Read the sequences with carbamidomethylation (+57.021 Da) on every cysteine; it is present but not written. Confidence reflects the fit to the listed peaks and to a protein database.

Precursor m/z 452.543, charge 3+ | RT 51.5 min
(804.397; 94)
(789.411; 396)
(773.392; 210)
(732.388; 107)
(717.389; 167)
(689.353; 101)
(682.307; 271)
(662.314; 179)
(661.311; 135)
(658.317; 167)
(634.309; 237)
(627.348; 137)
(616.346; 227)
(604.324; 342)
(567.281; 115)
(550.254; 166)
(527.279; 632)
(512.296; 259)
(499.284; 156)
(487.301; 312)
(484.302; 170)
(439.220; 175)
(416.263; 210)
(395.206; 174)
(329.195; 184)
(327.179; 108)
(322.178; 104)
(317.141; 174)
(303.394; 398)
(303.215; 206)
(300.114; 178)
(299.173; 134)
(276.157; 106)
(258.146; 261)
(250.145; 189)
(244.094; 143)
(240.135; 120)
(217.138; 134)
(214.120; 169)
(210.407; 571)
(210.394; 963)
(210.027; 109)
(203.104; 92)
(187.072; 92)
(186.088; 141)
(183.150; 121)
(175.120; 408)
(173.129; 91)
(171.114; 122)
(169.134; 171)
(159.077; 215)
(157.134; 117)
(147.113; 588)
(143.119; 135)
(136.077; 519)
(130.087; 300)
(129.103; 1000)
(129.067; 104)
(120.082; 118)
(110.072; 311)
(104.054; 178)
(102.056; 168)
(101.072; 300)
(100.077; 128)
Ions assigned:
- y_1, 147.113
- y_2, 276.157
- y_3, 439.220
- y_4, 567.281
- y_5, 682.307
- b_2, 317.141
- b_4, 527.279
- y_1-H2O, 129.103
- y_1-NH3, 130.087
- y_2-H2O, 258.146
- y_4-NH3, 550.254
- b_2-NH3, 300.114
- a_4, 499.284
- Q immonium, 101.072
- E immonium, 102.056
- M immonium, 104.054
- Y immonium, 136.077
ID: CRPLM(+15.99)DQYEK - very high, 99%
Cleavages seen: 7 of 9; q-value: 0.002; Precursor neutral mass: 1354.607 Da; Order not shown by the fragments: C1-R2, P3-L4

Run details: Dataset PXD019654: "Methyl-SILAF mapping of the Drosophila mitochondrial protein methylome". The sample was prepared from Drosophila melanogaster. Peptides were generated by digestion with trypsin. Fragmentation method: HCD.